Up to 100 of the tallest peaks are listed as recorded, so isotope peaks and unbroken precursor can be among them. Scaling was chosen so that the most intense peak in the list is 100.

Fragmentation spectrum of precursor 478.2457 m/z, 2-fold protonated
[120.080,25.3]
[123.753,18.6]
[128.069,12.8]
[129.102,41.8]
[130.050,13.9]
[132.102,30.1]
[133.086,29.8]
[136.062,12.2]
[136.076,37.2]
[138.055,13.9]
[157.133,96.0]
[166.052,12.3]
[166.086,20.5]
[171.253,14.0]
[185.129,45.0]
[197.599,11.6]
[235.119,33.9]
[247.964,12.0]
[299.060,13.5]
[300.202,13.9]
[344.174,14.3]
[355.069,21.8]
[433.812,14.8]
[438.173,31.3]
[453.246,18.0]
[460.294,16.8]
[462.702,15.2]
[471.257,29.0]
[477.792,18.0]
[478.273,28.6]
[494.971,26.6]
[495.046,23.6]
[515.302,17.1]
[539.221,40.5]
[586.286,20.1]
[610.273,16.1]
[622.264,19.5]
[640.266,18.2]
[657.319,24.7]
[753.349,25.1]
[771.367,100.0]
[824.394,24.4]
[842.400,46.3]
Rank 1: LANADHTTL
Confidence in the match: secure, 98%
Calculated mass: 954.4771 Da
Mass error: -0.2 ppm
Cleavages seen: 6 of 8
Protein's organism: Homo sapiens
Residues whose order the peaks leave open: H6-T8
Annotation:
  132.102 y_1+
  157.133 a_2+
  185.129 b_2+
  438.173 int NADH
  453.246 y_4-H2O+
  471.257 y_4+
  586.286 y_5+
  657.319 y_6+
  753.349 y_7-H2O+
  771.367 y_7+
  824.394 b_8+
  842.400 y_8+

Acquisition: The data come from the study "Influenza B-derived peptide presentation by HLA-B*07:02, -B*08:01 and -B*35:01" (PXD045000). The sample analysed here came from Homo sapiens. Which protease was used? None; the peptides were measured undigested. Tandem mass spectra were obtained on Q Exactive.